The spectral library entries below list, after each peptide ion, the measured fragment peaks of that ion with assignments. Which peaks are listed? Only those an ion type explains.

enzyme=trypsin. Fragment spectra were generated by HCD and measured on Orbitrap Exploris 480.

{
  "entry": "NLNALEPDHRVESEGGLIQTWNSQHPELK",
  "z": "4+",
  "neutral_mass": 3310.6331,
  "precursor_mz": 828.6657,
  "Mz": [110.071, 129.102, 147.113, 159.092, 186.087, 200.140, 228.135, 260.197, 299.172, 342.177, 413.215, 486.293, 623.352, 802.892, 838.443, 886.442, 916.449, 952.486, 1028.842, 1138.563, 1239.612, 1329.161, 1329.664, 1350.654, 1367.675],
  "intensity": [115, 161, 131, 236, 113, 1000, 536, 169, 155, 201, 262, 509, 126, 159, 190, 202, 210, 320, 146, 220, 291, 104, 193, 109, 171],
  "assignment": ["H immonium", "y1-H2O+", "y1+", "W immonium", "internal NA", "a2+", "b2+", "y2+", "internal LNA", "b3+", "b4+", "y4+", "y5+", "b14++", "y7+", "y23+++", "b17++", "y8+", "y27+++", "y9+", "y10+", "y23++", "y23++ 13C", "y11-NH3+", "y11+"]
}
P(correct): 0.99

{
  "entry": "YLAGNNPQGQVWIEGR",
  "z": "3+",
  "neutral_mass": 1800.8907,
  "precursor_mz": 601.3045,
  "Mz": [136.076, 159.092, 175.119, 186.087, 226.119, 232.141, 249.160, 272.176, 277.155, 283.141, 286.157, 300.169, 322.164, 357.153, 361.183, 411.199, 474.268, 510.267, 519.257, 585.311, 616.273, 633.300, 660.348, 759.415, 887.472, 927.470, 944.496, 1026.464, 1055.531, 1072.559, 1169.609],
  "intensity": [627, 310, 95, 125, 256, 278, 583, 101, 290, 70, 42, 61, 93, 61, 297, 118, 466, 51, 53, 89, 117, 162, 1000, 381, 96, 102, 517, 44, 56, 68, 89],
  "assignment": ["Y immonium", "W immonium", "y1+", "internal QG", "internal PQ", "y2+", "a2+", "internal WI-CO", "b2+", "internal PQG", "internal VW", "internal WI", "y5-NH3++", "internal AGNN", "y3+", "internal PQGQ", "y4+", "internal PQGQV", "b5+", "y10++", "b6-NH3+", "b6+", "y5+", "y6+", "y7+", "y8-NH3+", "y8+", "b10-NH3+", "y9-NH3+", "y9+", "y10+"]
}
P(correct): 0.99